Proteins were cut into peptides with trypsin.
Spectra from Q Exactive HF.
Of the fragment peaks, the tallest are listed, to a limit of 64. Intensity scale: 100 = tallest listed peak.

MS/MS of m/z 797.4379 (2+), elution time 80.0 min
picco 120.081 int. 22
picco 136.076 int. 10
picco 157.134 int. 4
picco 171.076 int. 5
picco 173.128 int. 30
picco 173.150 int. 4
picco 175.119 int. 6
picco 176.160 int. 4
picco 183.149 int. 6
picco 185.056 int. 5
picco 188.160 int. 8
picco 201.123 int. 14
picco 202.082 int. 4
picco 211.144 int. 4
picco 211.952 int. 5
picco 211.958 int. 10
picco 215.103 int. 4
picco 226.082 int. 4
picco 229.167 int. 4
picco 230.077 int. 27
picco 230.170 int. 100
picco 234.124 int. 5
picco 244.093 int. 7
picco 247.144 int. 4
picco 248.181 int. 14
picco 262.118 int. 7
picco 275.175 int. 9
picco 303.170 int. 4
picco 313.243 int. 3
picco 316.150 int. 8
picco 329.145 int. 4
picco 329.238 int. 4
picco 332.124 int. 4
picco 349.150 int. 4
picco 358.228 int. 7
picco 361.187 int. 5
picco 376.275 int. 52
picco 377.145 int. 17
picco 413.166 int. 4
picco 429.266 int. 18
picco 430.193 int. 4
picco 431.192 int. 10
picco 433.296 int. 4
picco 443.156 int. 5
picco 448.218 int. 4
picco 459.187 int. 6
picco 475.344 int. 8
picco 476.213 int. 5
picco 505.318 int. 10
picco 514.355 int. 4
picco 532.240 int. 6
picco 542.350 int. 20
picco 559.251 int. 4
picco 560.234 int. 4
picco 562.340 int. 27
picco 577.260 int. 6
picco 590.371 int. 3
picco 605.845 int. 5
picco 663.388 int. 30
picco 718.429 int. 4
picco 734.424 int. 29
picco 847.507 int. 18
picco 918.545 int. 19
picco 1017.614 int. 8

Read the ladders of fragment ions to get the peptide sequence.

The 2+ precursor at m/z 797.4379 corresponds to a neutral mass of 1592.861 Da.

y-ion series, C-terminus onward, starting at 19.018 (water plus a proton):
y1 376.275: +357.257 = K(+229.16)
y2 505.318: +129.043 = E
y3 562.340: +57.022 = G
y4 663.388: +101.048 = T
y5 734.424: +71.036 = A
y6 847.507: +113.083 = L/I
y7 918.545: +71.038 = A
y8 1017.614: +99.069 = V
From the final y ion to the whole peptide (MH+): 576.25 = a stretch of undetermined residues

b series from the N-terminal end, starting value H+ (1.007):
b2 201.123: +200.116 = a gap that fits L/I + S, or T + V (order open)
b3 316.150: +115.027 = D
b4 430.193: +114.043 = N
b5 577.260: +147.067 = F

From these steps alone: <gap 200.116>DNFVALATGEK[TMT6plex]. I and L are not distinguished.

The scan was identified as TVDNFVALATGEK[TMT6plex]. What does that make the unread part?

TV accounts for the 200.116 gap (calc. 200.116).
The peptide's calculated mass is 1592.861 Da.

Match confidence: 99%
Peaks accounted for:
m/z 376.275: y1
m/z 505.318: y2
m/z 562.340: y3
m/z 663.388: y4
m/z 734.424: y5
m/z 847.507: y6
m/z 918.545: y7
m/z 1017.614: y8
m/z 201.123: b2
m/z 316.150: b3
m/z 430.193: b4
m/z 577.260: b5
m/z 413.166: b4-NH3
m/z 559.251: b5-H2O
m/z 560.234: b5-NH3
m/z 173.128: a2
m/z 202.082: int(DN-CO)
m/z 215.103: int(VD)
m/z 230.077: int(DN)
m/z 234.124: int(NF-CO)
m/z 247.144: int(FV)
m/z 262.118: int(NF)
m/z 329.145: int(VDN)
m/z 361.187: int(NFV)
m/z 377.145: int(DNF)
m/z 476.213: int(VDNF)
m/z 120.081: immonium F
m/z 230.170: intact tag